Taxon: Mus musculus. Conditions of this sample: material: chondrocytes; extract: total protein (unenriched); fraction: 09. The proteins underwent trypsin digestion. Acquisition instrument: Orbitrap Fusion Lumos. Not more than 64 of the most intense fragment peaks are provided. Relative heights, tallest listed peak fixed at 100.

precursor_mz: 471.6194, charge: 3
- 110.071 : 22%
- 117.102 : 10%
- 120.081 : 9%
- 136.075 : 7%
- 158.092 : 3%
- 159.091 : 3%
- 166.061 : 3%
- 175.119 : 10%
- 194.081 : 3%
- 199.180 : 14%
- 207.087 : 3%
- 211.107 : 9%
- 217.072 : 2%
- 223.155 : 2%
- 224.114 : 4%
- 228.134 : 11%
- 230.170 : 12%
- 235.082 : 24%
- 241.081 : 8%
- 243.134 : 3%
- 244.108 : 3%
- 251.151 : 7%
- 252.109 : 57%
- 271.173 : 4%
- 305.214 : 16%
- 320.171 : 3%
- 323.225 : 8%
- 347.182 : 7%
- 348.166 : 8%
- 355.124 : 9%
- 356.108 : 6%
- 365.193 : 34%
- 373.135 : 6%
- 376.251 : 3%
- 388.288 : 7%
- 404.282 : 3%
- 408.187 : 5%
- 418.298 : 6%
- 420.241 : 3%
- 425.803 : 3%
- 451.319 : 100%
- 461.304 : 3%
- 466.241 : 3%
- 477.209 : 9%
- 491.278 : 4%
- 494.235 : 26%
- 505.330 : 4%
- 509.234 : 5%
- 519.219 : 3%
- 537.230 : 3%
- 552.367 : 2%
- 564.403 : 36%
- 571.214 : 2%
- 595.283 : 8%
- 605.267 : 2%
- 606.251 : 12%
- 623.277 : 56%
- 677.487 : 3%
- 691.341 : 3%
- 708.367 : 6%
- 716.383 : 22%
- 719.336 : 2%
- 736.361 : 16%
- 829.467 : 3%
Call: NHLEEILIK(tmtpro)
P(correct): 0.99
Runners-up: n/a
Mods: a TMTpro tag on K9 | Precursor mass error: +0.3 ppm | Intensity explained: 68% | Backbone bonds with an ion: 7 of 8 | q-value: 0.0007 | Source protein: HEAT repeat-containing protein 1 (Heatr1, G3X9B1) | Taxon: Mus musculus | Order not fixed by the main ion series: N1-H2
Peak annotations: 451.319 -> y1; 252.109 -> b2; 623.277 -> b5; 564.403 -> y2; 365.193 -> b3; 494.235 -> b4; 235.082 -> b2-NH3; 110.071 -> imm(H); 736.361 -> b6; 305.214 -> intact tag; 606.251 -> b5-NH3; 477.209 -> b4-NH3; 348.166 -> b3-NH3; 595.283 -> a5; 347.182 -> b3-H2O; 251.151 -> int HL; 708.367 -> a6; 509.234 -> int HLEE; 224.114 -> a2; 243.134 -> int LE; 677.487 -> y3; 466.241 -> a4; 719.336 -> b6-NH3; 605.267 -> b5-H2O; 223.155 -> int HL-CO